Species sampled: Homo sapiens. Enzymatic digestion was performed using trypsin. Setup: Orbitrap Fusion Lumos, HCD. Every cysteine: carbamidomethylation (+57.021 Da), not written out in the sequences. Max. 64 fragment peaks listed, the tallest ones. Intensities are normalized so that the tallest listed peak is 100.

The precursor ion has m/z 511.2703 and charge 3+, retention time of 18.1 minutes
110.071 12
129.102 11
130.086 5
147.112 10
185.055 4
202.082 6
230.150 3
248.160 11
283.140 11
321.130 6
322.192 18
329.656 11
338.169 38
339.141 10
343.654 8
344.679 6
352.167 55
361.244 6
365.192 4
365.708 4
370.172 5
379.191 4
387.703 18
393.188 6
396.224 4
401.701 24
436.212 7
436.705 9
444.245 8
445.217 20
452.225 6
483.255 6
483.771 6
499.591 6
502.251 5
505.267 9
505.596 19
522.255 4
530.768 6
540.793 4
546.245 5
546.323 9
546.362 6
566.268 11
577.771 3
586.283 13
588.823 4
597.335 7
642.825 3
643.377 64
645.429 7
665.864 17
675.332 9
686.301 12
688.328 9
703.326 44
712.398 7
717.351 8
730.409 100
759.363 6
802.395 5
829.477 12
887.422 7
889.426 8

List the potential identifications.
SNHLNHVSPGQLTK
Confidence: confident, 99%

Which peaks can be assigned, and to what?
110.071 -> imm. H, 129.102 -> y1-H2O, 130.086 -> y1-NH3, 147.112 -> y1, 185.055 -> b2-NH3, 202.082 -> b2, 230.150 -> y2-H2O, 248.160 -> y2, 283.140 -> PGQ internal, 321.130 -> b3-H2O, 322.192 -> y6(2+), 339.141 -> b3, 343.654 -> b6-NH3(2+), 352.167 -> b6(2+), 361.244 -> y3, 365.192 -> NHL internal, 365.708 -> y7(2+), 370.172 -> SPGQ internal, 393.188 -> b7-NH3(2+), 396.224 -> PGQL internal, 401.701 -> b7(2+), 436.212 -> b8-H2O(2+), 436.705 -> b8-NH3(2+), 444.245 -> y12(3+), 445.217 -> b8(2+), 452.225 -> b4, 483.771 -> y9(2+), 502.251 -> HLNH internal, 505.267 -> precursor-H2O(3+), 505.596 -> precursor-NH3(3+), 522.255 -> b10(2+), 540.793 -> y10(2+), 546.323 -> y5, 566.268 -> b5, 577.771 -> b11-NH3(2+), 586.283 -> b11(2+), 588.823 -> y11-NH3(2+), 597.335 -> y11(2+), 642.825 -> b12(2+), 643.377 -> y6, 665.864 -> y12(2+), 675.332 -> a6, 686.301 -> b6-NH3, 703.326 -> b6, 712.398 -> y7-H2O, 730.409 -> y7, 802.395 -> b7, 829.477 -> y8, 889.426 -> b8